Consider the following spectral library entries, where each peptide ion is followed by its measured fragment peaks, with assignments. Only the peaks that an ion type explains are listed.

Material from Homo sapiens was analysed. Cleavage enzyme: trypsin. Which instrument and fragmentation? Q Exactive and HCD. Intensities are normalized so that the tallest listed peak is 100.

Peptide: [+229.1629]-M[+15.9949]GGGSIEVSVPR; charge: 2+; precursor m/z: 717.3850
[158.092,1.4] y1-NH3, [175.119,6.7] y1, [230.170,39.4] whole tag, [255.145,16.0] y2-NH3, [272.172,11.5] y2, [371.239,3.9] y3
[377.205,1.5] b1, [484.272,1.8] b4-CH4SO, [557.340,11.4] y5, [571.302,6.8] b5-CH4SO, [684.388,3.7] b6-CH4SO, [685.386,100.0] parent-CH4SO++
[748.383,1.5] b6, [799.468,3.4] y7, [813.428,12.0] b7-CH4SO, [877.430,4.2] b7, [912.501,3.1] b8-CH4SO, [943.521,2.8] y9
[999.535,9.4] b9-CH4SO, [1057.564,17.8] y11, [1098.597,1.8] b10-CH4SO
How sure: 99%

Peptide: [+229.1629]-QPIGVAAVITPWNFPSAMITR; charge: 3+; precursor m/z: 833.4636
[120.081,12.6] imm. F, [159.092,32.8] imm. W, [175.119,15.7] y1, [215.139,12.4] int IT, [230.170,39.7] whole tag, [238.119,9.5] int PSA-H2O
[256.129,8.8] int PSA, [256.145,20.5] int PW-CO, [284.139,24.7] int PW, [330.234,8.9] a1, [358.229,59.1] b1, [359.175,6.7] int NFP
[387.170,11.4] int PSAM, [398.184,24.4] int PWN, [509.310,11.7] int PIGVAA, [540.372,6.8] a3, [545.251,6.9] int PWNF, [568.367,23.0] b3
[625.388,64.4] b4, [696.463,11.8] a5, [724.457,68.5] b5, [775.414,62.8] y7, [795.494,60.7] b6, [838.535,7.4] a7
[866.531,100.0] b7, [922.482,21.5] y8, [937.603,6.6] a8, [965.600,45.4] b8, [1036.526,29.1] y9, [1078.681,12.3] b9
[1222.594,13.8] y10, [1319.659,75.3] y11, [1420.705,15.2] y12
How sure: 99%

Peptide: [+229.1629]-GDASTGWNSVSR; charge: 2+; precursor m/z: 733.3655
[158.092,9.9] y1-NH3, [159.092,43.3] imm. W, [175.119,59.6] y1, [187.107,4.6] int SV, [202.082,5.2] int NS, [230.170,100.0] whole tag
[245.124,42.5] y2-NH3, [259.196,11.5] a1, [262.150,11.0] y2, [287.192,8.6] b1, [402.218,99.8] b2, [448.250,8.7] y4
[473.254,26.3] b3, [542.277,6.5] b4-H2O, [545.267,7.7] y5-NH3, [560.285,8.8] b4, [562.293,7.1] y5, [633.340,7.7] a5
[661.334,25.9] b5, [718.356,96.2] b6, [724.356,31.9] parent-H2O++, [724.859,35.7] parent-H2O++ isotope, [805.390,7.3] y7, [876.439,24.2] a7
[904.436,30.6] b7, [906.442,7.4] y8, [993.475,11.2] y9, [1018.470,11.6] b8, [1064.511,89.6] y10, [1087.496,12.2] b9-H2O
[1105.514,11.7] b9
How sure: 99%

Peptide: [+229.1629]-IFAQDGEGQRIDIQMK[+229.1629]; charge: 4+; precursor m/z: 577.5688
[120.081,11.9] imm. F, [230.170,100.0] whole tag, [315.259,18.3] a1, [343.254,47.7] b1, [376.276,60.3] y1, [490.323,63.0] b2
[507.316,49.4] y2, [561.360,36.3] b3, [659.378,25.7] y9++, [659.876,31.0] y9++ isotope, [672.388,95.7] b4-NH3, [689.418,12.1] b4
[780.405,26.6] b12++, [804.444,15.2] b5
How sure: 99%

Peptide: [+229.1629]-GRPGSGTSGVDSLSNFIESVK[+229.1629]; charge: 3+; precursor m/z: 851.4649
[120.081,34.8] imm. F, [230.170,100.0] whole tag, [376.276,68.1] y1, [475.344,6.8] y2, [562.378,15.9] y3, [600.814,42.1] b11++
[644.330,18.8] b12++, [691.421,29.6] y4, [700.870,7.1] b13++, [701.372,7.2] b13++ isotope, [735.382,13.5] b14-H2O++, [744.388,10.1] b14++
[792.400,7.6] b15-H2O++, [801.405,20.7] b15++, [804.503,11.1] y5, [1200.621,12.6] b11
How sure: 99%